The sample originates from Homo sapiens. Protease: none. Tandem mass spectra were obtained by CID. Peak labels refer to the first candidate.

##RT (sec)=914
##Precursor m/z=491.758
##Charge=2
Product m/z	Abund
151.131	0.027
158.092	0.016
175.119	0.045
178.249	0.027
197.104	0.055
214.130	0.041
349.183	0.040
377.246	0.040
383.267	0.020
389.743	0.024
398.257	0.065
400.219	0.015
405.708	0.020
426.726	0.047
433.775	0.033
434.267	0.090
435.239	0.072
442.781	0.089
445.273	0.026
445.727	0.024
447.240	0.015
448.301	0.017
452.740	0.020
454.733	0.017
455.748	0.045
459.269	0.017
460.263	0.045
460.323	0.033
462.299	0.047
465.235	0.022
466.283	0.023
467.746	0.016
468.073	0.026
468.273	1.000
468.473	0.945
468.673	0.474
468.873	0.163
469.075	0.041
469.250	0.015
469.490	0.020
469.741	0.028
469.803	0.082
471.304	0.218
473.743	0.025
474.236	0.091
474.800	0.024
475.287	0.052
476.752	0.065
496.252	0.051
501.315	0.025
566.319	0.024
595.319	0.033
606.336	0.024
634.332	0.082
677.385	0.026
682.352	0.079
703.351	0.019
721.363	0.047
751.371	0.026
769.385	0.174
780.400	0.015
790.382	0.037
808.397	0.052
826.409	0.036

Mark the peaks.
y1 +R (175.119) | y3 +SS (349.183) | y4 +F (496.252) | y5 +V (595.319) | y6 +S (682.352) | y7 +S (769.385) | b2 +GR (214.130) | b6 (634.332) | b7 +S (721.363) | b8 +S (808.397) | y1-NH3 (158.092) | y7-H2O (751.371) | y8-NH3++ (454.733) | b2-NH3 (197.104) | b5-H2O (469.250) | b7-H2O (703.351) | b8-H2O (790.382) | a6 (606.336) | a8 (780.400)

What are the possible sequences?
GRSSVFSSR
Posterior probability: 99%

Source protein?
Adhesion G-protein coupled receptor G5 (ADGRG5, Q8IZF4), residues 39 to 47.

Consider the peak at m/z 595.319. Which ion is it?
mz=595.319; ion=y5; description=the last 5 residues (VFSSR), charge 1+